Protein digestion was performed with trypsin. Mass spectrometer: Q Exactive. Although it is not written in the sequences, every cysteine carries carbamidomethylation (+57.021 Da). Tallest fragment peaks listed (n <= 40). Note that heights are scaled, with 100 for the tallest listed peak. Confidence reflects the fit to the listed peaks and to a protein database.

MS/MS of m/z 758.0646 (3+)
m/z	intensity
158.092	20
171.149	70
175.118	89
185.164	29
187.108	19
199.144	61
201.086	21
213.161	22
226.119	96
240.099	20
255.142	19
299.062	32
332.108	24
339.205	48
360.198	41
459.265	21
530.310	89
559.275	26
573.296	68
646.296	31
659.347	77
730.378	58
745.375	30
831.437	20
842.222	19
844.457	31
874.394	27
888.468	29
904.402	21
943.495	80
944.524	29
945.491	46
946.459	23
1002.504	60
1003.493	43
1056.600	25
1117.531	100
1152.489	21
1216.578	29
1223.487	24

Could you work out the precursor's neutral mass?
Evaluating 3 × (m/z − 1.00728) gives 2271.172 Da.

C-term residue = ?
The residue is arginine (R).

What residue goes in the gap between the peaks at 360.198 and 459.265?
The gap amounts to 99.067; the matching residue is valine (V) at residue mass 99.068.

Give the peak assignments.
y1	175.118
y3	360.198
y4	459.265
y5	530.310
y6	659.347
y7	730.378
y8	831.437
y9	888.468
y10	945.491
y11	1002.504
y12	1117.531
y12++	559.275
y13	1216.578
b2	199.144
b8	844.457
b9	943.495
b10	1056.600
y1-NH3	158.092
a2	171.149
internal-VS	187.108
internal-AE	201.086
internal-VI	213.161
internal-DDT	332.108

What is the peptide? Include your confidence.
VVVSKDDTVIVDGGGTAEAVANR
Match probability: 0.99
Close rivals: none close

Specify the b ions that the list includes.
b2, b8, b9 and b10.

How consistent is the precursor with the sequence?
The calculated m/z is 758.0642, so the error is +0.6 ppm.

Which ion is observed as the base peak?
Identity of m/z 1117.531: y12 - the last 12 residues (DGGGTAEAVANR), charge 1+.